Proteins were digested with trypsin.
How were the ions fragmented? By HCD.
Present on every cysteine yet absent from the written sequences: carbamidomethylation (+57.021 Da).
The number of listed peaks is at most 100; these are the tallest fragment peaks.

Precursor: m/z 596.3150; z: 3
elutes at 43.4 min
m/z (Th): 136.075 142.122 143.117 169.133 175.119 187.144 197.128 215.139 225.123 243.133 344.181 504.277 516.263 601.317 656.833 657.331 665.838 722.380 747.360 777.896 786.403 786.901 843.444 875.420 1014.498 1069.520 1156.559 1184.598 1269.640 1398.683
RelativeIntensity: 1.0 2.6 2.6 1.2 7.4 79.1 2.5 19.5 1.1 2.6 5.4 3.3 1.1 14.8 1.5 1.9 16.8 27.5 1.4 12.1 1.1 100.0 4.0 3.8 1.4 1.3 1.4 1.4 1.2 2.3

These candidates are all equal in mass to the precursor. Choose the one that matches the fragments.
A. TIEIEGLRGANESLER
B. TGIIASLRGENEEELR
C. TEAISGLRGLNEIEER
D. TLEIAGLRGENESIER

Chosen: A (TIEIEGLRGANESLER). Matches (b and y ions) = 12 for A, 2 for B, 2 for C and 9 for D.

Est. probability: 0.99
Marked peaks: y1 at 175.119; a2 at 187.144; b2-18 at 197.128; b2 at 215.139; internal IE-18 at 225.123; internal IE at 243.133; b3 at 344.181; y4 at 504.277; y9^2+ at 516.263; y11^2+ at 601.317; y12-18^2+ at 656.833; y12-17^2+ at 657.331; y12^2+ at 665.838; y13^2+ at 722.380; y6 at 747.360; y14-18^2+ at 777.896; y14^2+ at 786.901; y15^2+ at 843.444; y8 at 875.420; y9-17 at 1014.498; y11-17 at 1184.598